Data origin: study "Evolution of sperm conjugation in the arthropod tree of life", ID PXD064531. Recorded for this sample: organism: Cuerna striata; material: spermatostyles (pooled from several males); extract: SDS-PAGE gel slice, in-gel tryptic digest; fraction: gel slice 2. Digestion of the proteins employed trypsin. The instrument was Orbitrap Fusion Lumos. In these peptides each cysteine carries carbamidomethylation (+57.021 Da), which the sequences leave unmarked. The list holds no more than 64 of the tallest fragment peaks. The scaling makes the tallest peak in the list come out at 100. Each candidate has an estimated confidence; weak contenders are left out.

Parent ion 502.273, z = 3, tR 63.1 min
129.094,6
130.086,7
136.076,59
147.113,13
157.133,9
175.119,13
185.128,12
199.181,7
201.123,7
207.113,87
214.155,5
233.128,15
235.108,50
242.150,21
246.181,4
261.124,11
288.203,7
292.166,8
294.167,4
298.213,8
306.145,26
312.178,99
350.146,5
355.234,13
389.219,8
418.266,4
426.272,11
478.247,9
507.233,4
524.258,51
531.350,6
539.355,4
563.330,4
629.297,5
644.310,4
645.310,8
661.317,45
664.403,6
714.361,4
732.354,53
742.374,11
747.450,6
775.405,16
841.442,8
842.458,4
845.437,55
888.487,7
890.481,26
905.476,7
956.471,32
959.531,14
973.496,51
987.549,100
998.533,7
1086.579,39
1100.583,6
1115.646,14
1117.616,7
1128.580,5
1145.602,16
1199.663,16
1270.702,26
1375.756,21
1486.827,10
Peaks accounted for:
y1 +R: 175.119
y2 +H: 312.178
y4 +PD: 524.258
y5 +H: 661.317
y6 +A: 732.354
y7 +I: 845.437
y8 +Q: 973.496
y9 +I: 1086.579
y10 +L: 1199.663
y11 +A: 1270.702
b2 +AY: 235.108
b3 +A: 306.145
y2-H2O: 294.167
y4-NH3: 507.233
y8-NH3: 956.471
y8-H2O²⁺: 478.247
a2: 207.113
int. AL-CO: 157.133
int. AL: 185.128
int. IQ-CO: 214.155
int. IQ: 242.150
int. ALI: 298.213
int. HPD: 350.146
int. LIQ: 355.234
int. ALIQ: 426.272
imm Y: 136.076
Peptide: AYALIQIAHPDHR
ID confidence: near certain, 99%
Modifications: none
Chemical formula: C68H105N21O18
Bond coverage: 10 of 12
Measured neutral mass: 1503.797 Da
Order taken from the database: A1-Y2, P10-D11
Probably co-isolated: KPYKPPESAFLVK (3+), giving y1 147.113, y2 246.181, b3 389.219, y6 664.403, y9 987.549, b9 998.533, y10 1115.646, b10 1145.602, y12 1375.756